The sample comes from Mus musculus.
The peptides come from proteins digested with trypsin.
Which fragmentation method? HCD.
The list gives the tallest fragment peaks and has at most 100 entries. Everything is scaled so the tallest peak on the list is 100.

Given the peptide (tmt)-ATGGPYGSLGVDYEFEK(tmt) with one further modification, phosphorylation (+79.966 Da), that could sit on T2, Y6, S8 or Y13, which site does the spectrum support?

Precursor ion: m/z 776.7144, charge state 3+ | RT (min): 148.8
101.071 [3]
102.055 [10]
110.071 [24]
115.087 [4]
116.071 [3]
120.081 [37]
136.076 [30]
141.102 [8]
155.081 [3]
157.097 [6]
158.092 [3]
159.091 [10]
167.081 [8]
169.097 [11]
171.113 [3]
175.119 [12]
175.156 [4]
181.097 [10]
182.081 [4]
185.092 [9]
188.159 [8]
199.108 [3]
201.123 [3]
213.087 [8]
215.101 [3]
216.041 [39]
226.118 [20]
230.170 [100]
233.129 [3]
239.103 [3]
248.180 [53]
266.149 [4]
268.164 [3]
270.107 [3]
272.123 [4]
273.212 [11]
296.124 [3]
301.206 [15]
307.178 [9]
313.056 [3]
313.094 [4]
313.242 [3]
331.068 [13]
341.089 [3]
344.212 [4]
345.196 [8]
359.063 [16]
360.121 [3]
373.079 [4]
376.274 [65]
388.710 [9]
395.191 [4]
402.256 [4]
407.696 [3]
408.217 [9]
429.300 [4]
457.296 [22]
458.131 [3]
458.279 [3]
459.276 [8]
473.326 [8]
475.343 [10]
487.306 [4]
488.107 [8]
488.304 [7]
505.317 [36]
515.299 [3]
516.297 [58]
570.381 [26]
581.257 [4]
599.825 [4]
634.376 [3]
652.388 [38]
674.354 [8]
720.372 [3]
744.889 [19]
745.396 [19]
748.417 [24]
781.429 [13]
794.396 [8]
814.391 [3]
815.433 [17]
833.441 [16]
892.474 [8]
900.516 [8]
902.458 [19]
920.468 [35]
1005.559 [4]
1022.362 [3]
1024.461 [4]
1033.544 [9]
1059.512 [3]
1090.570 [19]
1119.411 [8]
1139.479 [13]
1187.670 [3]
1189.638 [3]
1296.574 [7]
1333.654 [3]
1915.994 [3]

So it is Y13: (tmt)-ATGGPYGSLGVDY(ph)EFEK(tmt). A modification at Y13 accounts for b8 at 920.468, b10 at 1090.570 and y6 at 1139.479, whereas one at S8 does not. Judged by b7 at 833.441, b8 at 920.468 and b10 at 1090.570, the fit is to Y13 and not to Y6. b4 at 516.297, b8 at 920.468 and b10 at 1090.570: consistent with Y13, not with T2.

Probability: 99%
Interpreted peaks: immonium E at 102.06, immonium F at 120.08, immonium Y at 136.08, immonium Y(ph) at 216.04, whole tag at 230.17, int GVD at 272.12, a1 at 273.21, b1 at 301.21, y1 at 376.27, b2 at 402.26, int VDY(ph) at 458.13, b3 at 459.28, y2-H2O at 487.31, int DY(ph)E at 488.11, a4 at 488.30, y2 at 505.32, b4 at 516.30, y3-H2O at 634.38, y3 at 652.39, y4 at 781.43, b7-H2O at 815.43, b7 at 833.44, a8 at 892.47, b8-H2O at 902.46, b8 at 920.47, a9 at 1005.56, y5 at 1024.46, b9 at 1033.54, b10 at 1090.57, y6 at 1139.48, b11 at 1189.64